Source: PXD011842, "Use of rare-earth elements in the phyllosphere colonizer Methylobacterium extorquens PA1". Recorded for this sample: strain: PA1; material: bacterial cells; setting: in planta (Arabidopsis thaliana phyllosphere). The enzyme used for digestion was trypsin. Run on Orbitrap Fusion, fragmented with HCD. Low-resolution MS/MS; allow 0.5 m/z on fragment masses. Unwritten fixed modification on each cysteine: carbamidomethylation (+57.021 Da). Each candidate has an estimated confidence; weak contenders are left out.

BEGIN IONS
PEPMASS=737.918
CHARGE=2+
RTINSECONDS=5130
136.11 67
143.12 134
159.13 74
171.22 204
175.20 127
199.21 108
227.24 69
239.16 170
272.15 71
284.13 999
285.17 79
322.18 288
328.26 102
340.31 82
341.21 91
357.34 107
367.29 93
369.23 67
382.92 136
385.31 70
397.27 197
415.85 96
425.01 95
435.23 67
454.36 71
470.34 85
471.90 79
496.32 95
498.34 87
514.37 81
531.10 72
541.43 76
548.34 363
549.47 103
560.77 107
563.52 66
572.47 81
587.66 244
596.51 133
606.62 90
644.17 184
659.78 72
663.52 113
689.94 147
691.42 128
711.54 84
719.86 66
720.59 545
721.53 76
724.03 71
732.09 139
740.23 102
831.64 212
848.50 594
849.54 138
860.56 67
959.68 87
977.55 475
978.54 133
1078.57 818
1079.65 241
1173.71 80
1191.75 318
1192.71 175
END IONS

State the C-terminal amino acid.
R = arginine.

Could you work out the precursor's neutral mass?
Evaluating 2 × (m/z − 1.00728) gives 1473.821 Da.

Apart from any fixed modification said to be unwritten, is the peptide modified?
No.

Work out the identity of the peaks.
- 284.13: b3
- 1078.57: y9
- 848.50: y7
- 720.59: y6
- 977.55: y8
- 548.34: y4
- 1191.75: y10
- 322.18: y2
- 1079.65: y9 13C
- 171.22: b2
- 397.27: b4
- 1192.71: y10 13C
- 849.54: y7 13C
- 143.12: a2
- 978.54: y8 13C
- 596.51: y10^2+
- 175.20: y1
- 663.52: y5
- 549.47: y4 13C
- 425.01: y7^2+
- 498.34: b5
- 470.34: a5
- 1173.71: y10-H2O
- 721.53: y6 13C
- 435.23: y3
- 369.23: a4

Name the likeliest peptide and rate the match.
{"GLILTEQGDLLFR": "confident, 99%"}

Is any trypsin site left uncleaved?
Count: 0.

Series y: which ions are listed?
y1, y2, y3, y4, y5, y6, y7, y8, y9 and y10.

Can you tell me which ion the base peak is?
At m/z 284.13 the ion is b3, which denotes the first 3 residues (GLI), charge 1+.